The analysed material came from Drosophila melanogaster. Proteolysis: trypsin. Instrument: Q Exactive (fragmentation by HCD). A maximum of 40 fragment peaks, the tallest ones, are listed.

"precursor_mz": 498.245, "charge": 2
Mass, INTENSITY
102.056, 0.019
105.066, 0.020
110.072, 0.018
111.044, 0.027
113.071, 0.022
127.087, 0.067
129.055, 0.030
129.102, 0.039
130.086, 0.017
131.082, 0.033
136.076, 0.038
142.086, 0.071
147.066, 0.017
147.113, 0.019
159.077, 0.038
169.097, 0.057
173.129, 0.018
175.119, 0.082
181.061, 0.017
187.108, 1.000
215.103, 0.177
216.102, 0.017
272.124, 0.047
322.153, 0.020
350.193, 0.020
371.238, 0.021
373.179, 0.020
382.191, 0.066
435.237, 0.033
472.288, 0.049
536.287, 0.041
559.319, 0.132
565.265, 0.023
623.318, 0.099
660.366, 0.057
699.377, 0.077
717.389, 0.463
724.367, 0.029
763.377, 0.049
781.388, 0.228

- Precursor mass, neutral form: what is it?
  994.475 Da, i.e. (m/z − 1.00728) × 2.

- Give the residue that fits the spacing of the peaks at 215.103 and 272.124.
  Delta = 57.021; match: glycine (G) (residue mass 57.021).

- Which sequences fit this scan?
  DVGTSTLM(ox)R (99%)

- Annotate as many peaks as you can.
  internal GT-CO: 131.082
internal GT: 159.077
y(1): 175.119
a(2): 187.108
b(2): 215.103
b(3): 272.124
y(2): 322.153
y(3)-CH4SO: 371.238
y(7)-H2O^2+: 382.191
y(3): 435.237
y(4)-CH4SO: 472.288
y(4): 536.287
y(5)-CH4SO: 559.319
y(5): 623.318
y(6)-CH4SO: 660.366
y(7)-CH4SO: 717.389
y(6): 724.367
y(7)-H2O: 763.377
y(7): 781.388

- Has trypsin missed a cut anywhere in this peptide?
  None present.